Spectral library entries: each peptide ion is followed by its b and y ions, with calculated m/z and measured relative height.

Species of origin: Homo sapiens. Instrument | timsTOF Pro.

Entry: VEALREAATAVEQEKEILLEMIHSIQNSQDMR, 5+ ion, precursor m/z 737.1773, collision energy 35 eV
1215.553,23% "y10"
1111.611,42% "b11"
1078.495,34% "y9"
1029.011,28% "y17++"
1012.542,17% "b10"
934.492,100% "b17++"
907.948,24% "y15++"
878.378,22% "y7"
877.950,9% "b16++"
851.406,55% "y14++"
840.457,25% "b8"
750.320,27% "y6"
664.822,46% "y11++"
636.277,34% "y5"
549.245,29% "y4"
420.732,90% "b8++"
306.159,48% "y2"
300.155,56% "b3"

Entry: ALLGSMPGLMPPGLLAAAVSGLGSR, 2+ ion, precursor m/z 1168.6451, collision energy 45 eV
1365.785,27% "y15"
1268.732,18% "y14"
1068.558,35% "b11"
1001.574,22% "y11"
971.505,71% "b10"
888.490,37% "y10"
840.465,63% "b9"
746.416,46% "y8"
727.381,65% "b8"
576.310,65% "y6"
573.307,65% "b6"
489.278,50% "y5"
442.266,100% "b5"
319.172,55% "y3"

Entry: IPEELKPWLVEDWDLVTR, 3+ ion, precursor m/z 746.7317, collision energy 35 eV
1449.762,43% "b12"
1431.727,5% "y11"
1245.647,5% "y10"
1132.563,24% "y9"
1106.625,15% "b9"
1063.052,22% "y17++"
1033.495,78% "y8"
1014.525,37% "y16++"
993.540,33% "b8"
950.004,19% "y15++"
904.452,19% "y7"
885.483,54% "y14++"
828.941,49% "y13++"
807.461,5% "b7"
789.425,37% "y6"
725.385,30% "b12++"
716.367,16% "y11++"
710.408,25% "b6"
667.871,62% "b11++"
603.350,29% "b10++"
603.346,100% "y5"
582.313,39% "b5"
566.785,61% "y9++"
553.816,64% "b9++"
497.274,51% "b8++"
488.319,53% "y4"
469.229,32% "b4"
375.235,39% "y3"
340.187,58% "b3"
276.167,53% "y2"

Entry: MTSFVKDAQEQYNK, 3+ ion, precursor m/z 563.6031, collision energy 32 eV
1222.606,38% "y10"
1123.538,16% "y9"
995.443,89% "y8"
779.381,60% "y13++"
728.857,89% "y12++"
681.320,45% "y5"
611.807,100% "y10++"
552.278,81% "y4"

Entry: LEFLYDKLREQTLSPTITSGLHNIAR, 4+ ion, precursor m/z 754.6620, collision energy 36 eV
1257.177,17% "y22++"
1081.611,61% "y10"
1024.557,48% "b17++"
968.527,87% "y9"
919.492,48% "y17++"
917.491,15% "b15++"
867.480,55% "y8"
825.448,52% "b13++"
780.448,73% "y7"
768.906,57% "b12++"
723.426,60% "y6"
718.383,35% "b11++"
683.875,58% "y13++"
666.350,33% "b5"
640.359,71% "y12++"
610.342,82% "y5"
591.833,90% "y11++"
503.286,38% "b4"
484.767,100% "y9++"
473.283,39% "y4"
455.239,57% "b7++"
434.243,74% "y8++"
390.202,57% "b3"
305.675,75% "y5++"

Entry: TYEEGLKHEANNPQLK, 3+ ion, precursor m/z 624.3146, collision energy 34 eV
1050.533,65% "y9"
913.474,8% "y8"
885.444,63% "y15++"
806.374,80% "b14++"
803.913,73% "y14++"
784.431,22% "y7"
742.344,71% "b13++"
739.392,91% "y13++"
713.394,89% "y6"
693.818,85% "b12++"
674.870,75% "y12++"
599.351,72% "y5"
544.256,100% "b9++"
485.308,56% "y4"

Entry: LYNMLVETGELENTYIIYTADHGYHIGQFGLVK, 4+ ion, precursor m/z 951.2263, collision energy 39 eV
1419.708,71% "y25++"
1218.663,8% "y11"
1205.613,65% "y21++"
1150.545,40% "b10"
1016.536,57% "y18++"
959.994,61% "y17++"
903.452,67% "y16++"
863.433,50% "b7"
821.920,100% "y15++"
734.391,38% "b6"
678.365,83% "y12++"
635.322,78% "b5"
391.198,9% "b3"

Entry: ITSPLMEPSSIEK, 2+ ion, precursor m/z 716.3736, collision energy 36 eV
1217.608,86% "y11"
1130.576,50% "y10"
1033.523,30% "y9"
920.439,83% "y8"
789.399,65% "y7"
772.391,65% "b7"
660.356,73% "y6"
512.308,47% "b5"
276.155,100% "y2"

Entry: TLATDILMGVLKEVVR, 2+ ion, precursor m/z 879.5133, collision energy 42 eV
1143.692,93% "y10"
1030.608,70% "y9"
1015.549,61% "b10"
916.481,99% "b9"
899.567,11% "y8"
743.477,96% "y6"
728.419,67% "b7"
630.393,71% "y5"
615.335,56% "b6"
502.298,100% "y4"
502.251,67% "b5"